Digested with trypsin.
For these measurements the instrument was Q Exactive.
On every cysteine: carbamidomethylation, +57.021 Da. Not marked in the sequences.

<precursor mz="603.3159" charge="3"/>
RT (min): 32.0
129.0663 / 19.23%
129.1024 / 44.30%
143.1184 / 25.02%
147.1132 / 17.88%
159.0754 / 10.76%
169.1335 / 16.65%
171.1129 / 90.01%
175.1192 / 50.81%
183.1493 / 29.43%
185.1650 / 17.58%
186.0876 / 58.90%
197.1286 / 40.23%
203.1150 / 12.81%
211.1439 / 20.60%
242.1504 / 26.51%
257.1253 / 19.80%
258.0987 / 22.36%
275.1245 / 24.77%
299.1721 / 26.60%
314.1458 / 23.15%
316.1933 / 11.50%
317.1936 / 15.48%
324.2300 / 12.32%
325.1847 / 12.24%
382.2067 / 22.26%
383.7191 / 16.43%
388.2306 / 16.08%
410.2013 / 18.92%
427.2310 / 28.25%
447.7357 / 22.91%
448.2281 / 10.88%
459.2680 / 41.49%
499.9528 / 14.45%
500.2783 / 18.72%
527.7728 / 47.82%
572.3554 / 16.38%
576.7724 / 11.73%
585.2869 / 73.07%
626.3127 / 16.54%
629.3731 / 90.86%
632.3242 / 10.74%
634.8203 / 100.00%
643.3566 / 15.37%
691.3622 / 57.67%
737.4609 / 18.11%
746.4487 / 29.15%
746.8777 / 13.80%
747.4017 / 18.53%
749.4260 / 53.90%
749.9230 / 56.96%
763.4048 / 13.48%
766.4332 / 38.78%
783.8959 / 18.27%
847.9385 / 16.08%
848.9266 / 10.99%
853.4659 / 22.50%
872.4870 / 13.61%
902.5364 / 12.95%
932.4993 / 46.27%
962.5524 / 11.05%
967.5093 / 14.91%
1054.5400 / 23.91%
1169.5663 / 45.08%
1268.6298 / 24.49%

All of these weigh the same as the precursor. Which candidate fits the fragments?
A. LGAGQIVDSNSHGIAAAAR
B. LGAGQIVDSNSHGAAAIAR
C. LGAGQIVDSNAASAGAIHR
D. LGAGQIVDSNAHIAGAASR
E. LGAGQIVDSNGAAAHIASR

LGAGQIVDSNSHGIAAAAR, option A. For the b and y ions, the match counts are 22 for A, 20 for B, 16 for C, 16 for D and 16 for E.

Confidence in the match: confident
Peak identities:
mz,ion
175.1192,y1
317.1936,y3
388.2306,y4
459.2680,y5
572.3554,y6
629.3731,y7
766.4332,y8
383.7191,y8^2
853.4659,y9
967.5093,y10
1054.5400,y11
527.7728,y11^2
1169.5663,y12
585.2869,y12^2
1268.6298,y13
634.8203,y13^2
691.3622,y14^2
847.9385,y18^2
171.1129,b2
242.1504,b3
299.1721,b4
427.2310,b5
576.7724,y12-NH3^2
626.3127,y13-NH3^2
746.8777,y15-NH3^2
410.2013,b5-NH3
143.1184,a2
129.0663,internal GA
186.0876,internal GQ
257.1253,internal AGQ
314.1458,internal GAGQ